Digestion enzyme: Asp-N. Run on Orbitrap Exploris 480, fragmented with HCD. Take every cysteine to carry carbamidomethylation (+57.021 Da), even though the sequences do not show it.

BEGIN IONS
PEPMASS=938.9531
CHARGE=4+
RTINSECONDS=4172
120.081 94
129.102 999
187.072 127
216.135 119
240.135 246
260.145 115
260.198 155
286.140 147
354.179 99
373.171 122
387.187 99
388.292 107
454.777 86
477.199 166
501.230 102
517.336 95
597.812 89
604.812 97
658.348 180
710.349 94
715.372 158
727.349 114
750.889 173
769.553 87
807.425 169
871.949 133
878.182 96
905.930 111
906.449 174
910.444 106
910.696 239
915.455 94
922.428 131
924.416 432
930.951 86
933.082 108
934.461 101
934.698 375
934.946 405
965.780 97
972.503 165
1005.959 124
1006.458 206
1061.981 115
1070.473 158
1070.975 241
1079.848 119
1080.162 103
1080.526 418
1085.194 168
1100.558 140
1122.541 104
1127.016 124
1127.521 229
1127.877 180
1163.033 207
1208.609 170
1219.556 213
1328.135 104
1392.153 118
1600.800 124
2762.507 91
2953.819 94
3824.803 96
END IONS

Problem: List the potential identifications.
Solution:
* DEKQKETIQSKNALESYCFNMKSTMEDEKLK: secure, 99%

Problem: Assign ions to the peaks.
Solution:
120.08	imm(F)
129.10	y1-18
216.14	int. SK
260.15	int. MK
260.20	y2
373.17	b3
388.29	y3
501.23	b4
517.34	y4
604.81	y10^2
658.35	b11^2
715.37	b12^2
727.35	y12^2
750.89	b13^2
807.43	b14^2
871.95	b15^2
906.45	b16-18^2
915.46	b16^2
934.46	precursor-18^4
934.70	precursor-17^4
934.95	precursor-17^4 13C
972.50	b8
1005.96	y16^2
1006.46	y16^2 13C
1070.47	y17^2
1070.98	y17^2 13C
1080.53	y9
1100.56	b9
1127.02	y18^2
1127.52	y18^2 13C
1208.61	y10
1219.56	y20^2
1328.14	b22-18^2
1600.80	y13

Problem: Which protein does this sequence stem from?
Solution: Heat shock 70 kDa protein cognate 4 (LOC113506423, A0A7E5WY23), residues 531 to 561; the same sequence is also encoded elsewhere (other genes: 2).

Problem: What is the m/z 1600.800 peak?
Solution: That's y13 at m/z 1600.800, in other words the last 13 residues (FNMKSTMEDEKLK), charge 1+.

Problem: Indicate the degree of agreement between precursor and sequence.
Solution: +2.4 ppm, based on a calculated m/z of 938.9509.

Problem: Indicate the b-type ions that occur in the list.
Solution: b3, b4, b8, b9, b11, b12, b13, b14, b15 and b16.